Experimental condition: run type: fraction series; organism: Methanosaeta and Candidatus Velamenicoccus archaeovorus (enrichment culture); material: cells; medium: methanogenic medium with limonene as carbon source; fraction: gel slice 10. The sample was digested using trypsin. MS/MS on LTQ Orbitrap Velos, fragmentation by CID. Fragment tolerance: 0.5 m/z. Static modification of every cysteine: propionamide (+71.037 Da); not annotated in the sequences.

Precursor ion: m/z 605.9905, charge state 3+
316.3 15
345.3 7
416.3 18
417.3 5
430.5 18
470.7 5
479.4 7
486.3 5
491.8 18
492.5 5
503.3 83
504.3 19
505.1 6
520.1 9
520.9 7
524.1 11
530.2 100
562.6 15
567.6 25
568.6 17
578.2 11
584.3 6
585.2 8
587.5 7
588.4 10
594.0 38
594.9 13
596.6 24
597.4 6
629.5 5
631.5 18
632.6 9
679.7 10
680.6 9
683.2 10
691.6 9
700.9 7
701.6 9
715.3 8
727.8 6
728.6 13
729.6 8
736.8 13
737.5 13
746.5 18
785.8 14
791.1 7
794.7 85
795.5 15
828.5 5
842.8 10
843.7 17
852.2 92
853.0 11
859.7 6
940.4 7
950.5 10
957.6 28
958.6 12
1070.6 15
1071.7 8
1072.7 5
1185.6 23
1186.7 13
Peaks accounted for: y14+++ (530.2) | y15++ (852.2) | y14++ (794.7) | y5 (503.3) | b8 (957.6) | b10 (1185.6) | y5 isotope (504.3) | y8++ (430.5) | y4 (416.3) | y7 (746.5) | y6 (631.5) | b9 (1070.6) | y6++ or a3 (316.3) | y13++ or b13++ (736.8) | b10 isotope (1186.7) | b8 isotope (958.6) | y6 isotope (632.6) | b6 (715.3) | b9 isotope (1071.7) | b12++ (700.9) | b8-NH3 (940.4) | b8++ (479.4) | y3 (345.3) | b10-H2O++ (584.3) | y8 (859.7) | b7 (828.5) | y11++ (629.5) | y4 isotope (417.3)
Possible sequences:
1. IDDNTRIEIDKSAIGR (0.99)
PTMs: none
Molecular formula: C75H130N24O28
Calculated monoisotopic mass: 1814.9486 Da
Precursor error: +0.6 ppm
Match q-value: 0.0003
Neutral mass: 1814.950 Da